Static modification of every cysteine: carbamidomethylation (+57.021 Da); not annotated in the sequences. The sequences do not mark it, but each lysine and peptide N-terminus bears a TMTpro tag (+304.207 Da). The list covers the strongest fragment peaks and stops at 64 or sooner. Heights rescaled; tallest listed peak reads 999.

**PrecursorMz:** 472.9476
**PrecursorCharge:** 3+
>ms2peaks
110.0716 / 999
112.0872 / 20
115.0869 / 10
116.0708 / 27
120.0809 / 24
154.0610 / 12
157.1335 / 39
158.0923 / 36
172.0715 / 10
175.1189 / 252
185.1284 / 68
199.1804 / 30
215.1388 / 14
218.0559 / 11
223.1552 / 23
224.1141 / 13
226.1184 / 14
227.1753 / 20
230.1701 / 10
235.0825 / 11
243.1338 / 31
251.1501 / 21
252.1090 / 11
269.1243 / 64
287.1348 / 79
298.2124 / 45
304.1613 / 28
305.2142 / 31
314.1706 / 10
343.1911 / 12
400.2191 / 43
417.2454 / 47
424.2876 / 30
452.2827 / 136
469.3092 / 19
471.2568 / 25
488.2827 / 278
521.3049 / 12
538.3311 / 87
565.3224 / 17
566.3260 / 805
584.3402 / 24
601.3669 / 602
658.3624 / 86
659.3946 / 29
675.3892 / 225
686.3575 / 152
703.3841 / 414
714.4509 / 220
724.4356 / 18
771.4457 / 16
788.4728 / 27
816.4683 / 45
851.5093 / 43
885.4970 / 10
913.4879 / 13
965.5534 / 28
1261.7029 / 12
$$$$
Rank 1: FNHLIAIER
Certainty: 0.99
Competing matches: -
Chemical formula: C59[13C]7H106N16[15N]2O16 | Theoretical neutral mass: 1415.8210 Da | Precursor error: -0.0 ppm | Share of listed intensity explained: 93% | Source protein: D-glutamate cyclase, mitochondrial (DGLUCY, A0A9F2RD87) | Protein positions: 387-395 | Organism: Python bivittatus | Measured neutral mass: 1415.821 Da | Order not shown by the fragments: none
Matched peaks:
y1 175.1189
y2 304.1613
y3 417.2454
y4 488.2827
y5 601.3669
y6 714.4509
y7 851.5093
y8 965.5534
b1 452.2827
b2 566.3260
b3 703.3841
b4 816.4683
y1-NH3 158.0923
y2-NH3 287.1348
y3-NH3 400.2191
y4-NH3 471.2568
y5-NH3 584.3402
b3-NH3 686.3575
b3-H2O^2 343.1911
a1 424.2876
a2 538.3311
a3 675.3892
a4 788.4728
internal-IA-CO 157.1335
internal-IA 185.1284
internal-LI-CO 199.1804
internal-IE-CO 215.1388
internal-HL-CO 223.1552
internal-NH-CO 224.1141
internal-LI 227.1753
internal-IE 243.1338
internal-HL 251.1501
internal-NH 252.1090
internal-LIA 298.2124
internal-AIE 314.1706
immonium H 110.0716
immonium R-NH3 112.0872
immonium F 120.0809
intact tag 305.2142

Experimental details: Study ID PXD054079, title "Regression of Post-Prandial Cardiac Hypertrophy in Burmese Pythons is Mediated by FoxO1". Biological source: Python bivittatus. Sample conditions: material: heart ventricle tissue; mixed: pooled feeding timepoints (TMT multiplex). Protease: trypsin. MS used: Q Exactive HF-X. Peaks come from MaxQuant's processed lists, in which most multiply charged fragments are given as 1+.